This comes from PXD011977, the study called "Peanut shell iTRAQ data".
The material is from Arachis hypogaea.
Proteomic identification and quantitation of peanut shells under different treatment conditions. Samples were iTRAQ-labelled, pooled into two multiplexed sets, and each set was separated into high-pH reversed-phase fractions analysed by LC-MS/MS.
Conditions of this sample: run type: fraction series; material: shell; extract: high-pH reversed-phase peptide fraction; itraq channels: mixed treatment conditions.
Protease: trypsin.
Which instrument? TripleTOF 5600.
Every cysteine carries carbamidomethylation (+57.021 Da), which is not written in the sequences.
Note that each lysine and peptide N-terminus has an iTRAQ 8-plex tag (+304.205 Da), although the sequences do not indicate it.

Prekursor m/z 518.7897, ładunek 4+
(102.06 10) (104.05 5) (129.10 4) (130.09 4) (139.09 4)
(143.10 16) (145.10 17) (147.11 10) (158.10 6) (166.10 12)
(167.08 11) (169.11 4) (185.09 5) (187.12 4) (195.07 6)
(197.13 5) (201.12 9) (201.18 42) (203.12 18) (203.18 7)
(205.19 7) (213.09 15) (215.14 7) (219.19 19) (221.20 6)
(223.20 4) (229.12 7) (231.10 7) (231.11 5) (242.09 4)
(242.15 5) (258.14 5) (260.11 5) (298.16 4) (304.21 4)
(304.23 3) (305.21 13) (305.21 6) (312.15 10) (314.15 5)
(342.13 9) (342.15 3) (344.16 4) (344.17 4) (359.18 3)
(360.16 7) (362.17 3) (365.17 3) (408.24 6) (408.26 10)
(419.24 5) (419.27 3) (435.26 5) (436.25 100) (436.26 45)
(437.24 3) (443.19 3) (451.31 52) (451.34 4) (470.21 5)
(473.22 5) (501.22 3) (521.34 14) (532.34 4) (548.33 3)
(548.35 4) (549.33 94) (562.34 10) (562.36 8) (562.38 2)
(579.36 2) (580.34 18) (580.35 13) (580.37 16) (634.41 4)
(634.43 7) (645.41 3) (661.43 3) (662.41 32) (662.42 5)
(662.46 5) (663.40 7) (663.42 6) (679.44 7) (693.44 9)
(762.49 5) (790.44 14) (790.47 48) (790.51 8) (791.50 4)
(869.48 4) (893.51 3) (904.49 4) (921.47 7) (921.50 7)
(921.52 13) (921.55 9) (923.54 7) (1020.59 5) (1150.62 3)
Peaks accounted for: 436.25 b1, 549.33 b2, 451.31 y1, 790.47 b4, 521.34 a2, 921.52 b5, 580.35 y2, 408.26 a1, 102.06 imm E, 693.44 y3, 562.36 y2-H2O, 360.16 MVE internal, 634.43 a3, 923.54 y5, 305.21 whole tag, 104.05 imm M, 662.42 b3, 1020.59 b6, 473.22 ETEL internal, 904.49 b5-NH3
Possible sequences:
* MLIQMVETELEK [very strong]
Modifications: only the fixed ones
Molecular formula: C77[13C]14H158N20[15N]2O27S2
Share of listed intensity explained: 40%
Bond coverage: 10 of 11
Neutral mass: 2071.130 Da
Stretches of unproven order: T8-E9